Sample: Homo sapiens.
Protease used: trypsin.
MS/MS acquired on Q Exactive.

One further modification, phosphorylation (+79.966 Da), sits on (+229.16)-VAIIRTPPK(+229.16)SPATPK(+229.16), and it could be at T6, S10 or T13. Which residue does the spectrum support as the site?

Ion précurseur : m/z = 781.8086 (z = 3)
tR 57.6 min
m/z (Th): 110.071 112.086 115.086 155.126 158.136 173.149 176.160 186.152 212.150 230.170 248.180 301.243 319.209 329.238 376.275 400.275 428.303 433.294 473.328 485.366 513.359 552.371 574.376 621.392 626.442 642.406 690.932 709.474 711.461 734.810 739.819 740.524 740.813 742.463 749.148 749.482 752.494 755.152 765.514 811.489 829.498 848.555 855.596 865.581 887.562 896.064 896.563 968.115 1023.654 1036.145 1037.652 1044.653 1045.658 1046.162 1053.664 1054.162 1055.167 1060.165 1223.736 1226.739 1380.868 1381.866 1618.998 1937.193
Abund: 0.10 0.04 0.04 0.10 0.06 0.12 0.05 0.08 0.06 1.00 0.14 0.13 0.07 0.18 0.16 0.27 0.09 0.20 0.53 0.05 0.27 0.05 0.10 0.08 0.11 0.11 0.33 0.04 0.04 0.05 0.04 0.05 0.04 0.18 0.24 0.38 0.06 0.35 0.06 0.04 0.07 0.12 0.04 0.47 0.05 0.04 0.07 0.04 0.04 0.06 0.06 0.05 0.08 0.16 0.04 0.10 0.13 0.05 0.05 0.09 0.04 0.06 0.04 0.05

On the basis of y8++ at 642.406, y9++ at 690.932 and y6 at 829.498, the site that fits is T6, not S10. Localization to T6 is in line with y8++ at 642.406, y9++ at 690.932 and y5 at 742.463; localization to T13 is not. The site of modification is T6; the peptide is (+229.16)-VAIIRT(+79.97)PPK(+229.16)SPATPK(+229.16).

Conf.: confident
Identified fragments: 376.275 is y1, 473.328 is y2, 574.376 is y3, 742.463 is y5, 829.498 is y6, 642.406 is y8++, 1380.868 is y9, 690.932 is y9++, 329.238 is b1, 400.275 is b2, 513.359 is b3, 626.442 is b4, 811.489 is y6-H2O, 765.514 is b5-NH3, 865.581 is b6-H3PO4, 433.294 is b6-H3PO4++, 752.494 is b10-H3PO4++, 301.243 is a1, 485.366 is a3, 749.148 is prec-H3PO4+++, 552.371 is int(PPK(+229.16)), 112.086 is immonium R-NH3, 230.170 is intact tag, 749.482 is prec-H3PO4+++ isotope, 1381.866 is y9 isotope